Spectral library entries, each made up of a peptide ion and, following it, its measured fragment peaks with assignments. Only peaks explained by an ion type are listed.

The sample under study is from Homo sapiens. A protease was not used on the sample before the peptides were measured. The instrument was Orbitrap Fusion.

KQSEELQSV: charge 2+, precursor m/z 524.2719
84.080 / 0.087 immonium K-17; 86.096 / 0.121 immonium L/I; 101.070 / 0.058 immonium Q;
102.055 / 0.022 immonium E; 118.086 / 0.111 y1; 187.108 / 0.029 y2-18;
205.118 / 0.295 y2; 217.081 / 0.030 int. SE; 239.150 / 0.024 b2-18;
240.134 / 0.026 b2-17; 333.177 / 0.032 y3; 344.191 / 0.028 b3;
346.124 / 0.035 int. SEE; 358.185 / 0.028 b6^2; 422.215 / 0.038 b7^2;
455.225 / 0.020 b4-18; 459.208 / 0.023 int. SEEL; 473.237 / 0.025 b4;
602.278 / 0.185 b5; 697.354 / 0.032 b6-18; 715.362 / 0.236 b6;
825.406 / 0.029 b7-18; 826.395 / 0.031 b7-17; 843.420 / 0.580 b7;
912.446 / 0.093 b8-18; 913.433 / 0.021 b8-17; 930.455 / 0.366 b8;
1047.532 / 1.000 p
Chance of being right: 0.99

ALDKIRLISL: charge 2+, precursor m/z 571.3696
86.097 / 0.060 immonium L/I; 157.134 / 0.053 a2; 185.129 / 0.017 b2;
219.134 / 0.016 y2; 601.404 / 0.025 y5; 714.488 / 0.046 y6;
842.581 / 0.049 y7; 895.608 / 0.030 a8; 923.603 / 0.016 b8;
957.609 / 0.107 y8; 1070.697 / 0.010 y9; 1141.732 / 1.000 p
Chance of being right: 0.99

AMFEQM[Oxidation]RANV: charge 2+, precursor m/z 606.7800
120.080 / 0.054 immonium F; 175.090 / 0.056 a2; 203.084 / 0.036 b2;
232.128 / 0.018 y2; 350.153 / 0.011 b3; 459.268 / 0.015 y4;
542.305 / 0.013 y5-64; 597.773 / 0.021 p-18^2; 670.364 / 0.044 y6-64;
734.361 / 0.053 y6; 799.406 / 0.047 y7-64; 863.405 / 0.063 y7;
946.474 / 0.079 y8-64; 981.429 / 0.039 b8; 1010.473 / 0.158 y8;
1095.473 / 0.097 b9; 1212.551 / 1.000 p
Chance of being right: 0.99